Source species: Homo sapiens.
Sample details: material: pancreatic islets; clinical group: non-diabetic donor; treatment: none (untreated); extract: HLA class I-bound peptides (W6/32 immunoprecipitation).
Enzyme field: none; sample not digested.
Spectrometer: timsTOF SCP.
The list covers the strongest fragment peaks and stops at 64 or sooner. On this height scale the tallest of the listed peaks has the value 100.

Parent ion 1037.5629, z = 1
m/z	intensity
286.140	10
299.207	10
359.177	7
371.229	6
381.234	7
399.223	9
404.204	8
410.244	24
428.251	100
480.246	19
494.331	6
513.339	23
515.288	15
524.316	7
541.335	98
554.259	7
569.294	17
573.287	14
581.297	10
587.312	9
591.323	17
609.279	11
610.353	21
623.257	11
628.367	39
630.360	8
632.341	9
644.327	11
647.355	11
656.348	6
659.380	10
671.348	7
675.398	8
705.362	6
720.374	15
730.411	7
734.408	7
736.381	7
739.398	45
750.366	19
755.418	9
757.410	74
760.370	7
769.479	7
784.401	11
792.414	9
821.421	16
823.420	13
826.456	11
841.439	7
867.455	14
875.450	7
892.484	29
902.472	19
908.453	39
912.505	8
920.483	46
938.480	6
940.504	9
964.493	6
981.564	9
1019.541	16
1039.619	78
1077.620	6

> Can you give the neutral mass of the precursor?
Multiplying (m/z − 1.00728) by 1 gives a neutral mass of 1036.556 Da.

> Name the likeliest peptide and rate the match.
- GLKELSEYV | 0.99

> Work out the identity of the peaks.
867.455 [y7]; 299.207 [b3 +GLK]; 428.251 [b4 +E]; 541.335 [b5 +L]; 628.367 [b6 +S]; 757.410 [b7 +E]; 410.244 [b4-H2O]; 610.353 [b6-H2O]; 739.398 [b7-H2O]; 513.339 [a5]; 1019.541 [p-H2O]; 371.229 [internal-LKE]

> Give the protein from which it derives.
eIF5-mimic protein 2 (BZW1, Q7L1Q6), residues 237 to 245.